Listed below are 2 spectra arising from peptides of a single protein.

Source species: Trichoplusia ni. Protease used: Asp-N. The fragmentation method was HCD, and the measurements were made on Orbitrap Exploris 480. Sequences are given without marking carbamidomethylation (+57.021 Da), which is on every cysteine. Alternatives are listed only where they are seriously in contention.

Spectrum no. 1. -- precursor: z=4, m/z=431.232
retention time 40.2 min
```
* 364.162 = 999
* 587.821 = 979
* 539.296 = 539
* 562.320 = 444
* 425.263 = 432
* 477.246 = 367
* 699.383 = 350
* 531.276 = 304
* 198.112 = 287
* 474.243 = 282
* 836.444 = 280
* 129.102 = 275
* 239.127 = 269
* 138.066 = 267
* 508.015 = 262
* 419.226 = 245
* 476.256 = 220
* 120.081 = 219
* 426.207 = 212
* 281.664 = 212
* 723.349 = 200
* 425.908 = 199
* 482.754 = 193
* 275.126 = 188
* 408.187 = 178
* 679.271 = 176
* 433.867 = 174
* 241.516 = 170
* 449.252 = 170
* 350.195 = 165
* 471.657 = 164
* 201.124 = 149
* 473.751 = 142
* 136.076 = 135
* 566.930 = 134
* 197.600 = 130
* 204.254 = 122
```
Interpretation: PEHLAPLQHHHHRL
Est. probability: 99%
Annotation: 425.263 is y3+; 562.320 is y4+; 281.664 is y4++; 699.383 is y5+; 350.195 is y5++; 836.444 is y6+; 482.754 is y7++; 539.296 is y8++; 587.821 is y9++; 364.162 is b3+; 477.246 is b4+; 239.127 is b4++; 474.243 is y7-NH3++; 449.252 is a4+; 275.126 is int. HH

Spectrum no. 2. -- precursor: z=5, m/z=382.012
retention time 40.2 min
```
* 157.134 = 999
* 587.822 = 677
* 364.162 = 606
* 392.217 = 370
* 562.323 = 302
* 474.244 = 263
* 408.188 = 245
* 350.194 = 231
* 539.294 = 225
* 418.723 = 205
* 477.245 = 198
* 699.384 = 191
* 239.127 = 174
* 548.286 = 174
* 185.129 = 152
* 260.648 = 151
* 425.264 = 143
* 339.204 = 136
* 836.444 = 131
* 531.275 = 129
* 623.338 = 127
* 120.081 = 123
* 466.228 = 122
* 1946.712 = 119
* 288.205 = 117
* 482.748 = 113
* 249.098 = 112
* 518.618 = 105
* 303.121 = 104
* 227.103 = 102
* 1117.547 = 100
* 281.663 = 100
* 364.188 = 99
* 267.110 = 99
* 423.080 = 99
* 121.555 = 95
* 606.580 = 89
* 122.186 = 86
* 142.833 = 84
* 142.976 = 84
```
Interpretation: ALPEHLAPLQHHHHRL
Est. probability: 99%
Annotation: 288.205 is y2+; 425.264 is y3+; 562.323 is y4+; 281.663 is y4++; 699.384 is y5+; 350.194 is y5++; 836.444 is y6+; 418.723 is y6++; 482.748 is y7++; 539.294 is y8++; 587.822 is y9++; 392.217 is y9+++; 623.338 is y10++; 185.129 is b2+; 548.286 is b5+; 474.244 is y7-NH3++; 157.134 is a2+; 227.103 is int. PE; 249.098 is int. EH-H2O; 267.110 is int. EH; 339.204 is int. PLQ; 364.162 is int. PEH; 477.245 is int. LPEH

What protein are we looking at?
Regulatory protein zeste (LOC113498421, A0A7E5W0Y7).

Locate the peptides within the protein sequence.
ALPEHLAPLQHHHHRL (198-213), PEHLAPLQHHHHRL (200-213).

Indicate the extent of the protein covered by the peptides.
They account for 16 of the protein's 213 residues (8%).